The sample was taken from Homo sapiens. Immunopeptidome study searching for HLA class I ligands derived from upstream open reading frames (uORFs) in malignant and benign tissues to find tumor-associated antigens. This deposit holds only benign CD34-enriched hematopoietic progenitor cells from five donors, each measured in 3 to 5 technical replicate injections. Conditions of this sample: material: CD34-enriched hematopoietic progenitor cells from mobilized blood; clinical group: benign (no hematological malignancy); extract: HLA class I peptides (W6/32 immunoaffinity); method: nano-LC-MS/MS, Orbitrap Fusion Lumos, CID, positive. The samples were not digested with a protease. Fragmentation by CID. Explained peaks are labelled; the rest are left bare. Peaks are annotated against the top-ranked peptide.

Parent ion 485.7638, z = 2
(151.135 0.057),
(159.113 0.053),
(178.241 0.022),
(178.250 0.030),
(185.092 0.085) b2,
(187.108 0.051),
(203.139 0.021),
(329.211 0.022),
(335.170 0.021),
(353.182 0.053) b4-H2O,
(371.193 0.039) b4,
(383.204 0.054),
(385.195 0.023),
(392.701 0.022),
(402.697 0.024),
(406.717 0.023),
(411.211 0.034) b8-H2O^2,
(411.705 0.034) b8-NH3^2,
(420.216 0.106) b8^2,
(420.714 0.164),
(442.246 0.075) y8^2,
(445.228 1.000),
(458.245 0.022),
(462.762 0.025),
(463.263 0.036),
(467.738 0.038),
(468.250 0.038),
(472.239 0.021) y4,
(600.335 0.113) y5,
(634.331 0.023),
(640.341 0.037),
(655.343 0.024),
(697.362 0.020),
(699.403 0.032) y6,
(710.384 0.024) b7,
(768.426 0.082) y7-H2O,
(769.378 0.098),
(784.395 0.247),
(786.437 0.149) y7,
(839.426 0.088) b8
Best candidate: SPSVKPNEL (near certain)
Modified residues: none
Monoisotopic mass: 969.5131 Da
Mass error: -0.1 ppm
Matched intensity: 30%
From protein: Zinc finger protein 638 (ZNF638, Q14966)
Species: Homo sapiens
Residues the ladder does not order: P6-N7